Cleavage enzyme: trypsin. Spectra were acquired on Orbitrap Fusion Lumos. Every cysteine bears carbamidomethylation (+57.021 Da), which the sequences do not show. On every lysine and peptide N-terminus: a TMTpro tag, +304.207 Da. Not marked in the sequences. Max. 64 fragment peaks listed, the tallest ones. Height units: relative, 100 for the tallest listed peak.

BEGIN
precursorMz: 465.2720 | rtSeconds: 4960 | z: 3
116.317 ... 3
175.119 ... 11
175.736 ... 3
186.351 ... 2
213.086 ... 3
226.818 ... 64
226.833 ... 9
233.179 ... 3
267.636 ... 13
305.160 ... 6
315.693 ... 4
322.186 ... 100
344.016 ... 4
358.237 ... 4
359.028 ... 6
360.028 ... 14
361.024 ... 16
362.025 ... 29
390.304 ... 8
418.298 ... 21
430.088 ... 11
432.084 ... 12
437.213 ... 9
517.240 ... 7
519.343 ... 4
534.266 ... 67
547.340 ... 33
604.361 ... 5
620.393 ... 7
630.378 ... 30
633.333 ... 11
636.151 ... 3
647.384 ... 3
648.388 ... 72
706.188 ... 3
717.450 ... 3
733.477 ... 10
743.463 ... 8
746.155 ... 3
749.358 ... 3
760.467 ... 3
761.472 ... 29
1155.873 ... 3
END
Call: IETLVPDFR
Posterior probability: 0.99
Next best: -
Share of listed intensity explained: 68%
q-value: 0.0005
Precursor neutral mass: 1392.794 Da
Annotation: 175.12 is y1, 322.19 is y2, 437.21 is y3, 534.27 is y4, 267.64 is y4^2, 633.33 is y5, 418.30 is b1, 547.34 is b2, 648.39 is b3, 761.47 is b4, 305.16 is y2-17, 517.24 is y4-17, 630.38 is b3-18, 743.46 is b4-18, 390.30 is a1, 519.34 is a2, 620.39 is a3, 733.48 is a4, 213.09 is internal-PD